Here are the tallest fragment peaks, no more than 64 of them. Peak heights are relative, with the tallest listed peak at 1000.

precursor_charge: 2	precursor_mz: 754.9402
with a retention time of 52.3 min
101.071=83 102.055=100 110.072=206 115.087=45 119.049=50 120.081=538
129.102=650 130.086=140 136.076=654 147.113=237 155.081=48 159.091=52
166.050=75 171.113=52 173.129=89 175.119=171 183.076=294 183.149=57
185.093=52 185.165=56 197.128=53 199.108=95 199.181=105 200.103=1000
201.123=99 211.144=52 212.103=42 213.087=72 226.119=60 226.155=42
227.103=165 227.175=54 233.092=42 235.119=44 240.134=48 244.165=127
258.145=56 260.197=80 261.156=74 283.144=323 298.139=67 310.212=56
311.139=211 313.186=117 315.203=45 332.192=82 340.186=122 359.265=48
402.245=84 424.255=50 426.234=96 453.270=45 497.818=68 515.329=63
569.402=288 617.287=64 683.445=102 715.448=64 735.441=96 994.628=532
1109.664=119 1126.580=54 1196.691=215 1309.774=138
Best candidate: AQLSDPTLNPLVLK (99%)
Mods: none | Chemical formula: C68H117N17O21 | Calculated monoisotopic mass: 1507.8610 Da | Precursor mass error: +3.2 ppm | Intensity explained: 47% | Cleavages seen: 9 of 13 | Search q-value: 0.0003 | Measured neutral mass: 1507.866 Da
Peak annotations:
101.071=83 [immonium Q] 102.055=100 [?] 110.072=206 [?] 115.087=45 [?] 119.049=50 [?] 120.081=538 [?]
129.102=650 [y1-H2O] 130.086=140 [y1-NH3] 136.076=654 [?] 147.113=237 [y1] 155.081=48 [?] 159.091=52 [?]
166.050=75 [?] 171.113=52 [?] 173.129=89 [?] 175.119=171 [?] 183.076=294 [b2-NH3] 183.149=57 [?]
185.093=52 [?] 185.165=56 [?] 197.128=53 [?] 199.108=95 [?] 199.181=105 [?] 200.103=1000 [b2]
201.123=99 [?] 211.144=52 [?] 212.103=42 [?] 213.087=72 [?] 226.119=60 [?] 226.155=42 [?]
227.103=165 [?] 227.175=54 [?] 233.092=42 [?] 235.119=44 [?] 240.134=48 [?] 244.165=127 [?]
258.145=56 [?] 260.197=80 [y2] 261.156=74 [?] 283.144=323 [?] 298.139=67 [?] 310.212=56 [internal PLV]
311.139=211 [?] 313.186=117 [b3] 315.203=45 [?] 332.192=82 [?] 340.186=122 [?] 359.265=48 [y3]
402.245=84 [?] 424.255=50 [internal NPLV] 426.234=96 [internal PTLN] 453.270=45 [?] 497.818=68 [y9++] 515.329=63 [?]
569.402=288 [y5] 617.287=64 [?] 683.445=102 [y6] 715.448=64 [?] 735.441=96 [?] 994.628=532 [y9]
1109.664=119 [y10] 1126.580=54 [?] 1196.691=215 [y11] 1309.774=138 [y12]

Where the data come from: Digested with trypsin. Acquisition instrument: Q Exactive HF-X.